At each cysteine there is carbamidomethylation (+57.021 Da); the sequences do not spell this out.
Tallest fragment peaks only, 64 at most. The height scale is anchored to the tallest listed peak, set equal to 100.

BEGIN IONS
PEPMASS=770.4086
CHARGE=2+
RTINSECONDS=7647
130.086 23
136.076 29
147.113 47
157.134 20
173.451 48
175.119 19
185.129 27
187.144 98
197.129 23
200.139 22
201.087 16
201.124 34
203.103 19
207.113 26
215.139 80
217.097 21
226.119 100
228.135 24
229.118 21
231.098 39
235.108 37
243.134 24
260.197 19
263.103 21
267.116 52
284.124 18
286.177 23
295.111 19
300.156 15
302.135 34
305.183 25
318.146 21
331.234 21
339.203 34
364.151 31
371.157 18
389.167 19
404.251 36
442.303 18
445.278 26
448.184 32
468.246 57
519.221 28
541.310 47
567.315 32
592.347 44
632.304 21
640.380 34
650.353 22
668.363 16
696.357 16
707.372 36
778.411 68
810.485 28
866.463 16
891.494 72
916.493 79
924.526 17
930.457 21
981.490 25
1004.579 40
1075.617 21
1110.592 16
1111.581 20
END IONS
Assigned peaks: 130.086 [y1-NH3] | 147.113 [y1] | 207.113 [a2] | 217.097 [b2-H2O] | 235.108 [b2] | 260.197 [y2] | 284.124 [internal TEA-H2O] | 300.156 [internal LAD] | 302.135 [internal TEA] | 318.146 [b3-H2O] | 331.234 [y3] | 389.167 [internal STEA] | 445.278 [y4] | 448.184 [internal ADFN] | 592.347 [y5] | 707.372 [y6] | 778.411 [y7] | 891.494 [y8] | 930.457 [b9-H2O] | 1004.579 [y9] | 1075.617 [y10]
Putative peptide: FSTEALLADFNALK, probability 99%
PTMs: none
Calculated mass: 1538.7981 Da
Matched intensity: 32%
Bond coverage: 11 of 13
Organism: Fusobacterium nucleatum

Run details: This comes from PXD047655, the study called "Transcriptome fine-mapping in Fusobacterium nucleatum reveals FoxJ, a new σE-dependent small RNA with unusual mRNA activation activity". The biological source of the sample is Fusobacterium nucleatum subsp. nucleatum ATCC 23726. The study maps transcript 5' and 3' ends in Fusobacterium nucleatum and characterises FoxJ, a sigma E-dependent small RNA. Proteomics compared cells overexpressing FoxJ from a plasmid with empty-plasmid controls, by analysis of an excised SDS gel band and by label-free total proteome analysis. Conditions of this sample: strain: ATCC 23726; material: cells; genome: NZ_CP028109.1. The peptides come from proteins digested with trypsin. MS/MS on Orbitrap Fusion, fragmentation by HCD.